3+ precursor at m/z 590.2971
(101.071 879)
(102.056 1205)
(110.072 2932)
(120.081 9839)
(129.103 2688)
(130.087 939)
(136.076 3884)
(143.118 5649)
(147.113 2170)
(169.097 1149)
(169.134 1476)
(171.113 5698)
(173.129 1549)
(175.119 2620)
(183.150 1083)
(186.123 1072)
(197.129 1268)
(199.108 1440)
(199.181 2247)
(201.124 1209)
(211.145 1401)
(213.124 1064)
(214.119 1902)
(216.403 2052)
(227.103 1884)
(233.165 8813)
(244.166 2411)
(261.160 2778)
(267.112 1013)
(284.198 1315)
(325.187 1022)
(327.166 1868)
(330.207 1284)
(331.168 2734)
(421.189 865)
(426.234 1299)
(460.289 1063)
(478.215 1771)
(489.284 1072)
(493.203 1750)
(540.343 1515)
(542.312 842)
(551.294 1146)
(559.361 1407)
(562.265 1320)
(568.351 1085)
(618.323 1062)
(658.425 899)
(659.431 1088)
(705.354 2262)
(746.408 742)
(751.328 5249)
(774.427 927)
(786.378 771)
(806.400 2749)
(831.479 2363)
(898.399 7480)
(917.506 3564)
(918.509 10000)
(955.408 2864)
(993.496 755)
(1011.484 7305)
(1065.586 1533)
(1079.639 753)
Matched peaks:
  175.119 y_1 +R
  618.323 y_5
  705.354 y_6 +S
  806.400 y_7 +T
  213.124 b_2 +[+42.0106]-AV
  327.166 b_3 +N
  426.234 b_4 +V
  102.056 Imm-E
  136.076 Imm-Y
First choice: [+42.0106]-AVNVYSTSVTSENLSR
Est. probability: 90%
Mods: acetylation on the N-terminus
Error: +3.1 ppm
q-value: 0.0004
From protein: Microtubule-associated protein RP/EB family member 3 (MAPRE3, Q9UPY8)
Protein positions: 2-17
Organism: Homo sapiens
Order not fixed by the main ion series: A1-V2, Y5-V9, E12-S15

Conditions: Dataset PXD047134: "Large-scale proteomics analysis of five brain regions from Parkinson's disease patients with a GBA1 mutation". Sample: Homo sapiens. The enzyme used for digestion was trypsin. Recorded with HCD fragmentation (instrument: Q Exactive HF).